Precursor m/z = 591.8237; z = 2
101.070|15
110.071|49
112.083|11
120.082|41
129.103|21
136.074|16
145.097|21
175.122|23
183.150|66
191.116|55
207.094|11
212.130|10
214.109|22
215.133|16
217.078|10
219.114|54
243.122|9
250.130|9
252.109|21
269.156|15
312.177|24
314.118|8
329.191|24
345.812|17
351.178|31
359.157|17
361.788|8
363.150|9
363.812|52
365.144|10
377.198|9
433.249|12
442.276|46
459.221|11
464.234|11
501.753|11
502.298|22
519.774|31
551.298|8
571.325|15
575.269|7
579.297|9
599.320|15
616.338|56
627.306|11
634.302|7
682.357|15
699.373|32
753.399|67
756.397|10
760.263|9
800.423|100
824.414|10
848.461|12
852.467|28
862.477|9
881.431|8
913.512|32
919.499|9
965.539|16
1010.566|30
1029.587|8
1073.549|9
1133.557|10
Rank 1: TAPITQELPGR (confidence 99%)
Modified residues: none
Elemental formula: C51H87N15O17
Bond coverage: 8 of 10
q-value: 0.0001
Source protein: 5-methyltetrahydropteroyltriglutamate--homocysteine methyltransferase (metE, Q8NRB3)
Taxon: Corynebacterium glutamicum
Precursor neutral mass: 1181.633 Da
Marked peaks: 101.070: imm(Q); 145.097: a2; 175.122: y1; 329.191: y3; 359.157: TQE internal; 442.276: y4; 571.325: y5; 682.357: y6-NH3; 699.373: y6; 800.423: y7; 913.512: y8; 1010.566: y9
Probably co-isolated: AFLVHNVVER (2+, m/z 592.33): 219.114: b2; 502.298: y4; 616.338: y5; 753.399: y6; 852.467: y7

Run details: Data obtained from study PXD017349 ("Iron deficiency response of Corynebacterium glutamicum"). Taxon: Corynebacterium glutamicum ATCC 13032. Recorded for this sample: strain: ATCC 13032; genotype: wild type; material: cells; medium: glucose minimal medium; time: late exponential phase; treatment: regular iron; dose: 36 µM iron. The peptides come from proteins digested with trypsin. Measured on TripleTOF 6600.